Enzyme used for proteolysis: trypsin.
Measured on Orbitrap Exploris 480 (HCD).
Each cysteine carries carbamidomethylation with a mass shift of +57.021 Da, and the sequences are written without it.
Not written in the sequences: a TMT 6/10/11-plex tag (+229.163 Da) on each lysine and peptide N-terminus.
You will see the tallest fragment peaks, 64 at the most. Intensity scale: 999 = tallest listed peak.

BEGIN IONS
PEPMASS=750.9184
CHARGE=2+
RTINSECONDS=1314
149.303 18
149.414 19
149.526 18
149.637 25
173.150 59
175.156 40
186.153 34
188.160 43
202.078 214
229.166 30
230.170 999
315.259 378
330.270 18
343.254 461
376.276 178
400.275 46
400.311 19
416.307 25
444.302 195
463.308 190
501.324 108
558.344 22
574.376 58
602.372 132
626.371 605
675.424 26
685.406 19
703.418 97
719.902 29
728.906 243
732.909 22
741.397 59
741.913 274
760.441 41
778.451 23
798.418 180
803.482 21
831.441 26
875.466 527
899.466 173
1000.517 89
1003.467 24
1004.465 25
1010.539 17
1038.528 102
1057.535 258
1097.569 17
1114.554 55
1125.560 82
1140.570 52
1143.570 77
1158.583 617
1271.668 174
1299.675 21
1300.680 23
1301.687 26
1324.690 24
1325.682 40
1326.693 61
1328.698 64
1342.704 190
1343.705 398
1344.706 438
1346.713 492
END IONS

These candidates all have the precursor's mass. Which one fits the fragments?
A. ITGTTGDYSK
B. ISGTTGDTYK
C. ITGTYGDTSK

ITGTTGDYSK, listed as A.

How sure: almost certain, 99%
Fragment matches:
- 230.170: tag ion
- 1158.583: y_9
- 626.371: y_3
- 875.466: b_7
- 343.254: b_1
- 315.259: a_1
- 741.913: parent-H2O²⁺
- 1057.535: y_8
- 444.302: b_2
- 463.308: y_2
- 798.418: y_5
- 376.276: y_1
- 899.466: y_6
- 602.372: b_4
- 501.324: b_3
- 1038.528: b_8
- 703.418: b_5
- 1000.517: y_7
- 1125.560: b_9
- 741.397: y_4
- 574.376: a_4
- 1140.570: y_9-H2O
- 760.441: b_6
- 675.424: a_5
- 416.307: a_2
- 685.406: b_5-H2O
- 1097.569: a_9
- 1010.539: a_8